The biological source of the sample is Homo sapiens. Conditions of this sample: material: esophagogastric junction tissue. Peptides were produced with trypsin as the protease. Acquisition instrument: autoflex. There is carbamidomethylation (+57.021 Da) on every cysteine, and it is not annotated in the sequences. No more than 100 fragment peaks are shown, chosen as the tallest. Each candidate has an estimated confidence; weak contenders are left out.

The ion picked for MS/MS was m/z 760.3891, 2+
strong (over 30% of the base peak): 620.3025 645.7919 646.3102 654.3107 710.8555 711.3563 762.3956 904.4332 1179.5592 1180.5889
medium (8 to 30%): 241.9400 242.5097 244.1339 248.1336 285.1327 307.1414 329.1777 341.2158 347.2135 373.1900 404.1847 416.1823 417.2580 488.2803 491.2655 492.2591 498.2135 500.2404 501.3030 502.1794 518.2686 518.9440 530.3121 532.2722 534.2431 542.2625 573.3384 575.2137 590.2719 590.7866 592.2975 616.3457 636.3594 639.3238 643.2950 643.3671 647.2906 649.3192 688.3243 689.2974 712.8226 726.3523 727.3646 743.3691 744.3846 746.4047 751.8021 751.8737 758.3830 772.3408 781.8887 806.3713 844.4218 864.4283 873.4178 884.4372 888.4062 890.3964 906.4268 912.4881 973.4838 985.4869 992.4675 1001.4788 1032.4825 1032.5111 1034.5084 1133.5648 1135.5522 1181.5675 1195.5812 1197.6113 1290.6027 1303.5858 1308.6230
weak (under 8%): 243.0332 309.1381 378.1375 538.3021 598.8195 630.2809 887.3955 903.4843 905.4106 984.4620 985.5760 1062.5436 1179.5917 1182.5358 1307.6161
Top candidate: VLQFQFHEALCK
Confidence: confident
Modifications: only the fixed ones | Formula: C70H106N18O18S | Matched intensity: 33% | Protein's organism: Homo sapiens | Observed mass: 1518.764 Da
Ion assignments: y2 (307.1414) | b3 (341.2158) | b4 (488.2803) | y4 (491.2655) | b9-NH3++ (542.2625) | b10-NH3++ (598.8195) | b5 (616.3457) | y5 (620.3025) | y10-NH3++ (645.7919) | y10++ (654.3107) | y11++ (710.8555) | y11++ 13C (711.3563) | precursor-NH3++ (751.8737) | y7-NH3 (887.3955) | y7 (904.4332) | y8 (1032.4825) | y9 (1179.5592) | y10-NH3 (1290.6027) | y10 (1307.6161)